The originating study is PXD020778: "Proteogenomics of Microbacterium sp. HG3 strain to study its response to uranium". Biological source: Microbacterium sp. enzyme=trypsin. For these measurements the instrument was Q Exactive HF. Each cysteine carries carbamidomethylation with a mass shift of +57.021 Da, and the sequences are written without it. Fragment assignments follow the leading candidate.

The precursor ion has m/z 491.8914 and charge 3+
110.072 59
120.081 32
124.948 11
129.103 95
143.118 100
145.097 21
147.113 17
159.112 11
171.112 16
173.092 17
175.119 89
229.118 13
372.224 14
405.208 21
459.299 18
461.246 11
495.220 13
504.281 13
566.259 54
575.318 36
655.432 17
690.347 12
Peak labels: 175.119 y1, 405.208 y3, 504.281 y4, 575.318 y5, 690.347 y6, 495.220 b4, 566.259 b5, 143.118 int(AV-CO), 171.112 int(AV), 229.118 int(DL), 110.072 imm H
Potential peptides:
1. HDLEAM[Oxidation]ADAVTER 0.99
Mods: oxidation on M6
Monoisotopic mass: 1472.6566 Da
Error: -2.8 ppm
Explained intensity: 62%
Residues whose order the peaks leave open: H1-E4, M6-A7, T11-E12